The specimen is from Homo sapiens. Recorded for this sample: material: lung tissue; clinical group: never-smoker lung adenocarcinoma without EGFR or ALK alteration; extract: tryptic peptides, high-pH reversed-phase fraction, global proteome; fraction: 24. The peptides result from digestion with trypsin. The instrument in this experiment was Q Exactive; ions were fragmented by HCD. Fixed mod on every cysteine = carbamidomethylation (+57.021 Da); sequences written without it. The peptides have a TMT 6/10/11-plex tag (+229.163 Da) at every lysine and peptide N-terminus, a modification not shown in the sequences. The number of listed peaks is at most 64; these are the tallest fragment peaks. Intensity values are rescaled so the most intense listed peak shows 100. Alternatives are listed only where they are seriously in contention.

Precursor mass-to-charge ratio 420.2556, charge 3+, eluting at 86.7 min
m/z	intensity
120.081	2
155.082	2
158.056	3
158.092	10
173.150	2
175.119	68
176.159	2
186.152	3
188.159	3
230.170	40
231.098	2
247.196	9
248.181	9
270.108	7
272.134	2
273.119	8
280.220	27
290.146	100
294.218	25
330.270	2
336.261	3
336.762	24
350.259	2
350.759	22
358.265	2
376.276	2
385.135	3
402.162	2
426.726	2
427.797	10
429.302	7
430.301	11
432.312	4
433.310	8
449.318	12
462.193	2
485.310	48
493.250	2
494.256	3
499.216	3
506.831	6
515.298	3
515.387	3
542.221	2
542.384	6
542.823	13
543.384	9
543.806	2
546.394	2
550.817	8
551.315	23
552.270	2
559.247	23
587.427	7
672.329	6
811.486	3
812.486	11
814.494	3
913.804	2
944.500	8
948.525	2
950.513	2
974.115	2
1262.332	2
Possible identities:
- KLPGDDR - confident, 99%
PTMs: only the fixed ones | Elemental formula: C49[13C]8H97N13[15N]2O16 | Calculated monoisotopic mass: 1257.7447 Da | Intensity explained: 62% | Organism: Homo sapiens
Fragment annotation: 155.082 (internal-PG) | 158.092 (y1-NH3) | 175.119 (y1) | 230.170 (whole tag) | 270.108 (internal-PGD) | 272.134 (y2-H2O) | 273.119 (y2-NH3) | 290.146 (y2) | 294.218 (b1++) | 350.759 (b2++) | 385.135 (internal-PGDD) | 427.797 (b4++) | 462.193 (y4) | 485.310 (b5++) | 542.221 (y5-NH3) | 542.823 (b6++) | 559.247 (y5) | 587.427 (b1) | 672.329 (y6)